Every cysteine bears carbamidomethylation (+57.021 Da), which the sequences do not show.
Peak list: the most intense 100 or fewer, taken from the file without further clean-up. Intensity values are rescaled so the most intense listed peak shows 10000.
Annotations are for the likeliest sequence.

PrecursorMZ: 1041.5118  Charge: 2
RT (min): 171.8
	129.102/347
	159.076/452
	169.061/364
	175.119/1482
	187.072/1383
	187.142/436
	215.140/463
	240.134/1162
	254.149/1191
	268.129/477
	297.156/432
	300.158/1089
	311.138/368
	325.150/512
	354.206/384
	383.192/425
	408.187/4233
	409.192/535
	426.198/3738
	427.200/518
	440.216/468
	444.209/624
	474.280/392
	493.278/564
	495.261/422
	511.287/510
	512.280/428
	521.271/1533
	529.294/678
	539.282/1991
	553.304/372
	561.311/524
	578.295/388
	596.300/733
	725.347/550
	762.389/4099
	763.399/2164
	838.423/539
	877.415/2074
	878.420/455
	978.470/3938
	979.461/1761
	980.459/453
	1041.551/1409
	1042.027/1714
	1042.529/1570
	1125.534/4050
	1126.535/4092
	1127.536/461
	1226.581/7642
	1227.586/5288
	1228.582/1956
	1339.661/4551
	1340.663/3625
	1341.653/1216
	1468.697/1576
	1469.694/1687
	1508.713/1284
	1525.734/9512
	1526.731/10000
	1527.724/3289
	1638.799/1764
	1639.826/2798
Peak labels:
175.12	y1
474.28	y3
561.31	y4
762.39	y6
877.42	y7
978.47	y8
1125.53	y9
1226.58	y10
1339.66	y11
1468.70	y12
1525.73	y13
1638.80	y14
187.07	b2
444.21	b5
1508.71	y13-NH3
169.06	b2-H2O
268.13	b3-H2O
325.15	b4-H2O
426.20	b5-H2O
539.28	b6-H2O
596.30	b7-H2O
725.35	b8-H2O
838.42	b9-H2O
159.08	a2
187.14	int. TI-CO
215.14	int. TI
427.20	b5-H2O iso1
878.42	y7 iso1
1126.54	y9 iso1
1127.54	y9 iso2
1227.59	y10 iso1
1228.58	y10 iso2
1340.66	y11 iso1
1469.69	y12 iso1
1526.73	y13 iso1
1527.72	y13 iso2
Ranking: {"EGVGTIGELTFTDNSSWIR": "98%"}
Modified residues: none
Molecular formula: C91H140N24O32
Calculated monoisotopic mass: 2081.0065 Da
Precursor error: +1.2 ppm
Explained intensity: 75%
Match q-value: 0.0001
Source protein: Calmodulin-binding protein (SHCRBa_107_F16_R_30, A0A059Q2Y8)
Order not fixed by the main ion series: E1-G2, V3-T5, N14-S15, W17-I18

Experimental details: Digestion: trypsin. Data acquired on Q Exactive.